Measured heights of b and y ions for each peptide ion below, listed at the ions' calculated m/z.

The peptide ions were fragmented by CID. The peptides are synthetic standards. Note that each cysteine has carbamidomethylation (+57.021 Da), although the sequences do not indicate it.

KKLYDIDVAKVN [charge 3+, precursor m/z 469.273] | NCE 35
232.129:1 "y2";
257.197:3 "b2";
265.668:8 "y5²⁺";
323.182:4 "y6²⁺";
324.689:3 "b5²⁺";
360.224:13 "y3";
370.281:3 "b3";
379.724:17 "y7²⁺";
381.231:37 "b6²⁺";
431.261:100 "y4";
437.237:9 "y8²⁺";
438.745:60 "b7²⁺";
488.279:27 "b8²⁺";
518.769:1 "y9²⁺";
523.798:4 "b9²⁺";
530.330:47 "y5";
533.345:4 "b4";
587.845:6 "b10²⁺";
637.379:20 "b11²⁺";
639.359:10 "y11²⁺";
645.357:60 "y6";
648.372:22 "b5";
761.456:12 "b6";
876.483:6 "b7"

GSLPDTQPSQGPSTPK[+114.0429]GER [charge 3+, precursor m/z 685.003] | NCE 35
350.690:5 "y5²⁺";
493.257:5 "y8²⁺";
521.767:7 "y9²⁺";
571.272:2 "b6";
585.797:2 "y10²⁺";
677.839:22 "y12²⁺";
699.331:5 "b7";
700.374:7 "y5";
741.868:10 "y13²⁺";
792.392:12 "y14²⁺";
849.906:7 "y15²⁺";
898.432:100 "y16²⁺"

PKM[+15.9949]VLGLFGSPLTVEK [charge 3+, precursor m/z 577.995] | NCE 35
226.155:2 "b2";
276.155:5 "y2";
295.181:3 "y5²⁺";
321.686:2 "b6²⁺";
343.708:30 "y6²⁺";
373.190:2 "b3";
375.224:5 "y3";
378.228:39 "b7²⁺";
387.224:12 "y7²⁺";
415.735:2 "y8²⁺";
451.762:46 "b8²⁺";
472.259:4 "b4";
476.271:8 "y4";
480.273:44 "b9²⁺";
489.269:38 "y9²⁺";
523.789:25 "b10²⁺";
545.811:6 "y10²⁺";
572.315:26 "b11²⁺";
585.343:7 "b5";
589.356:5 "y5";
628.857:1 "b12²⁺";
630.864:3 "y12²⁺";
642.364:14 "b6";
679.381:2 "b13²⁺";
686.408:88 "y6";
728.915:6 "b14²⁺";
753.915:2 "y14²⁺";
755.448:47 "b7";
773.440:28 "y7";
793.437:10 "b15²⁺";
817.963:2 "y15²⁺";
830.462:100 "y8";
902.517:8 "b8";
959.538:18 "b9";
977.530:24 "y9";
1046.570:5 "b10";
1147.636:2 "y11"

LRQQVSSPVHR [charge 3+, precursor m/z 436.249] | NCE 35
156.593:3 "y2²⁺";
175.119:11 "y1";
254.653:58 "y4²⁺";
263.658:12 "b4²⁺";
270.192:3 "b2";
298.169:26 "y5²⁺";
312.178:15 "y2";
313.193:23 "b5²⁺";
341.685:20 "y6²⁺";
356.709:29 "b6²⁺";
391.219:20 "y7²⁺";
398.251:5 "b3";
400.225:17 "b7²⁺";
411.246:12 "y3";
498.285:3 "b9²⁺";
508.299:100 "y4";
526.310:35 "b4";
566.815:11 "b10²⁺";
595.331:49 "y5";
597.329:9 "y10²⁺";
625.378:23 "b5";
682.363:65 "y6";
712.410:12 "b6";
781.432:5 "y7";
799.442:20 "b7"

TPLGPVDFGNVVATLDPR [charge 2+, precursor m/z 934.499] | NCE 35
272.172:48 "y2";
312.192:8 "b3";
369.213:18 "b4";
387.199:17 "y3";
466.266:2 "b5";
500.283:12 "y4";
521.288:3 "y10²⁺";
565.334:11 "b6";
601.330:44 "y5";
652.336:2 "y12²⁺";
672.367:73 "y6";
680.361:34 "b7";
750.396:34 "y14²⁺";
771.436:72 "y7";
778.907:26 "y15²⁺";
827.430:12 "b8";
835.449:32 "y16²⁺";
870.504:25 "y8";
884.451:54 "b9";
984.547:21 "y9";
998.494:9 "b10";
1041.569:86 "y10";
1097.563:19 "b11";
1188.637:100 "y11";
1196.631:26 "b12";
1267.668:19 "b13";
1303.664:79 "y12";
1368.716:5 "b14";
1402.733:8 "y13";
1481.800:13 "b15";
1499.785:62 "y14";
1556.807:49 "y15";
1596.827:87 "b16";
1669.891:16 "y16";
1693.880:1 "b17"

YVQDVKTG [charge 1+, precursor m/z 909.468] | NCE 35
305.182:9 "y3";
391.198:8 "b3";
404.250:7 "y4";
506.225:44 "b4";
519.277:5 "y5";
605.293:74 "b5";
647.336:9 "y6";
733.388:16 "b6";
746.404:2 "y7";
834.436:100 "b7"

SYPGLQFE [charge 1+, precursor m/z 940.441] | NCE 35
405.177:1 "b4";
423.187:1 "y3";
646.320:5 "b6";
690.346:100 "y6";
793.388:7 "b7"

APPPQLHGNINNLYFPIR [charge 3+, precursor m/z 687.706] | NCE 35
266.150:1 "b3";
385.256:5 "y3";
513.280:3 "b10²⁺";
518.782:1 "y8²⁺";
532.324:12 "y4";
570.301:5 "b11²⁺";
575.324:2 "y9²⁺";
604.345:2 "b6";
627.323:10 "b12²⁺";
632.346:27 "y10²⁺";
660.857:5 "y11²⁺";
695.388:19 "y5";
729.386:1 "y12²⁺";
741.404:2 "b7";
765.397:7 "b14²⁺";
785.928:1 "y13²⁺";
808.472:6 "y6";
838.931:3 "b15²⁺";
898.484:13 "y15²⁺";
912.469:5 "b9";
922.515:5 "y7";
943.999:2 "b17²⁺";
947.010:100 "y16²⁺";
995.536:1 "y17²⁺";
1025.553:1 "b10";
1036.557:4 "y8"

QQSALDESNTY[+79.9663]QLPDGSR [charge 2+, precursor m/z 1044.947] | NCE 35
319.172:9 "y3";
415.194:2 "b4";
434.199:6 "y4";
528.278:2 "b5";
531.252:100 "y5";
643.305:4 "b6";
644.336:21 "y6";
723.798:1 "y12²⁺";
772.395:21 "y7";
781.312:2 "y13²⁺";
837.854:2 "y14²⁺";
859.379:4 "b8";
873.373:5 "y15²⁺";
916.889:7 "y16²⁺";
973.422:3 "b9";
980.918:22 "y17²⁺";
1015.424:17 "y8";
1074.470:3 "b10";
1116.472:16 "y9";
1230.515:15 "y10";
1317.547:29 "y11";
1445.558:5 "b12";
1446.590:9 "y12";
1558.642:14 "b13";
1561.617:18 "y13";
1674.701:4 "y14";
1745.738:4 "y15";
1770.722:3 "b15";
1832.770:4 "y16"

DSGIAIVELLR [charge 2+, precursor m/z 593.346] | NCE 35
175.119:3 "y1";
203.066:1 "b2";
260.088:7 "b3";
288.203:16 "y2";
373.172:26 "b4";
401.287:11 "y3";
444.209:21 "b5";
463.805:1 "y8²⁺";
492.316:5 "y9²⁺";
530.330:29 "y4";
557.293:29 "b6";
629.398:54 "y5";
656.361:17 "b7";
742.482:43 "y6";
785.404:8 "b8";
813.519:100 "y7";
898.488:18 "b9";
926.603:2 "y8";
983.625:5 "y9";
1011.572:13 "b10"

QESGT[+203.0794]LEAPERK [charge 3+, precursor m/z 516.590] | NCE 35
258.108:8 "b2";
300.677:50 "y5²⁺";
303.214:33 "y2";
529.309:25 "y4";
600.346:42 "y5";
602.314:17 "y9²⁺";
645.830:100 "y10²⁺";
710.352:17 "y11²⁺";
729.389:8 "y6"